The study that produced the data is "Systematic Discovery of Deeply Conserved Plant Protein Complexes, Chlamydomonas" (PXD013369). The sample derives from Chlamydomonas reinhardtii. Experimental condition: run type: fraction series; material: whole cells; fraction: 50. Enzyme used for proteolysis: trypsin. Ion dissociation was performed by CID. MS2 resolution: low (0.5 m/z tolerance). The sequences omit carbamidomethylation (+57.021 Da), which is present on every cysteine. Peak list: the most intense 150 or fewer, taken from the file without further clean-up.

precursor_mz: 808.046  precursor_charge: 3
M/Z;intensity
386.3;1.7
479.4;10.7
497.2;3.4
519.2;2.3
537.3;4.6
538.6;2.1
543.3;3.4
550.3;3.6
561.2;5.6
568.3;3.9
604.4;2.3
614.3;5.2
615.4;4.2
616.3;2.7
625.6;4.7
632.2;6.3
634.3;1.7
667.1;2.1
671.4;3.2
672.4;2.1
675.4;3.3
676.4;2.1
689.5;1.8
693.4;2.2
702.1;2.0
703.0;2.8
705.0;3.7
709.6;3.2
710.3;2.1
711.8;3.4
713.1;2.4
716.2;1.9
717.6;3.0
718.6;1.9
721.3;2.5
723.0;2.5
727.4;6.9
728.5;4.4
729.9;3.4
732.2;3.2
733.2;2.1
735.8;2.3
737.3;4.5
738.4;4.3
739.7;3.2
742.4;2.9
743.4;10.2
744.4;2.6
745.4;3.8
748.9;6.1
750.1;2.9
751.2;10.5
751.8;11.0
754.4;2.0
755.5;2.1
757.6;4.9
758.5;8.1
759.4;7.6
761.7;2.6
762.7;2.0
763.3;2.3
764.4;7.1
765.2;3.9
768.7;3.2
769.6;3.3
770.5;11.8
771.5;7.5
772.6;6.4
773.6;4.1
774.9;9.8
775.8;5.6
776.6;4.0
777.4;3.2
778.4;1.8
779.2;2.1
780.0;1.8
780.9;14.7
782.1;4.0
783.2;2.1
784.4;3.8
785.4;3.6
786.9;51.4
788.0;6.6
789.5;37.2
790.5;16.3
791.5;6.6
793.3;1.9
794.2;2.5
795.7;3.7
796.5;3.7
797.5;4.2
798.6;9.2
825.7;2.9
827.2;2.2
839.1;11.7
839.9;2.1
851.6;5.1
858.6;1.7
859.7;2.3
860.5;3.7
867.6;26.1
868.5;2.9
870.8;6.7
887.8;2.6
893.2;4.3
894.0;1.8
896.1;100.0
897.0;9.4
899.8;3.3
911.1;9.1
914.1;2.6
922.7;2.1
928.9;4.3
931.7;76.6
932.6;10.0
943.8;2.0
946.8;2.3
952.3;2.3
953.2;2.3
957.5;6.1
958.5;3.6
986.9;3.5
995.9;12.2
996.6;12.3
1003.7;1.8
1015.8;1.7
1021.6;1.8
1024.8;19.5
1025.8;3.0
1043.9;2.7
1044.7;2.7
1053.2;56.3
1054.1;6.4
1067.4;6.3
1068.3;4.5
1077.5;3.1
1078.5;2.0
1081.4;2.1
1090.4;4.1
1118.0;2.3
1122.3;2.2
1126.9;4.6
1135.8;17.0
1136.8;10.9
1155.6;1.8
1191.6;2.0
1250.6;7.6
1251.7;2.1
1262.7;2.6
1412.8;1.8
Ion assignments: 896.1 y_20++; 931.7 y_21++; 1053.2 y_24++; 867.6 y_19++; 1024.8 y_23++; 995.9 y_22++; 770.5 y_26+++; 839.1 y_18++; 751.8 y_25+++; 632.2 b_7; 561.2 b_6; 1262.7 y_12; 1191.6 y_11
Likeliest peptide: IGM(ox)GGEAGGGGSAAAATSAQSTSERPK [secure]
Formula: C95H160N32O40S
Backbone bonds with an ion: 11 of 26
Protein match: Uncharacterized protein (CHLRE_09g402602v5, A0A2K3DCQ7)
Location: 1386-1412
Taxon: Chlamydomonas reinhardtii
Residues whose order the peaks leave open: G10-A15, T17-K27